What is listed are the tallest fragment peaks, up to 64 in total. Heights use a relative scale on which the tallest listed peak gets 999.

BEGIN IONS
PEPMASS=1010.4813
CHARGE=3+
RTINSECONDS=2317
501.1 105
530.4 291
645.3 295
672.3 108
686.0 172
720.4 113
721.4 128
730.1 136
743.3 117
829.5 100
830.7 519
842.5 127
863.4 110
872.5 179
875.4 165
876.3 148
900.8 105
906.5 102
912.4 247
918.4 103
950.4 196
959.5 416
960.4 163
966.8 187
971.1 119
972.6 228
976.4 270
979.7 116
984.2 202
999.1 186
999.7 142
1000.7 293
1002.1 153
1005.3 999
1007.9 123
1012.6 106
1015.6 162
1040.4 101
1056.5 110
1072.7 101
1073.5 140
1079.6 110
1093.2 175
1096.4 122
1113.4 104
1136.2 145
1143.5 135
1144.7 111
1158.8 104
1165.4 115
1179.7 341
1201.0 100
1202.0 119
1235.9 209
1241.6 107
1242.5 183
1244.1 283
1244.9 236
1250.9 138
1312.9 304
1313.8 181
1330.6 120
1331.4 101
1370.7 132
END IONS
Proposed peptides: {"NYQHEAEQLQESLEEEIEGKN(deam)EILR": "high, 95%"}
Mods: deamidation on N21
Chemical formula: C128H201N35O50
Calculated mass: 3028.4262 Da
Mass error: -1.3 ppm
Bonds covered: 13 of 24
Protein match: Myosin-4 (unc-54, P02566)
Protein's organism: Caenorhabditis elegans
Neutral mass: 3028.422 Da
Order taken from the database: N1-Q3, H4-E5, S12-E14, E18-K20, E22-R25
Assigned peaks: 530.4 y4; 645.3 y5; 959.5 y8; 1072.7 y9; 1330.6 y11; 1015.6 y17++; 1079.6 y18++; 1179.7 y20++; 1312.9 y22++; 672.3 b5; 743.3 b6; 872.5 b7; 501.1 b8++; 1113.4 b9; 1241.6 b10; 1370.7 b11; 686.0 b11++; 979.7 b16++; 1250.9 b21++; 720.4 b12-H2O++ or y18+++; 830.7 y7 or y14++; 960.4 y8 iso1; 1331.4 y11 iso1

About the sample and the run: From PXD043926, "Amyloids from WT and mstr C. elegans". Species sampled: Caenorhabditis elegans. Conditions of this sample: strain: N2; genotype: wild type; material: whole worms; time: young adult; extract: amyloid enrichment (water-recovered, NaCl-precipitated insoluble fraction). The proteins underwent trypsin digestion. Fragment spectra were generated by HCD and measured on Orbitrap Fusion Lumos. MS2 resolution: low (0.5 m/z tolerance).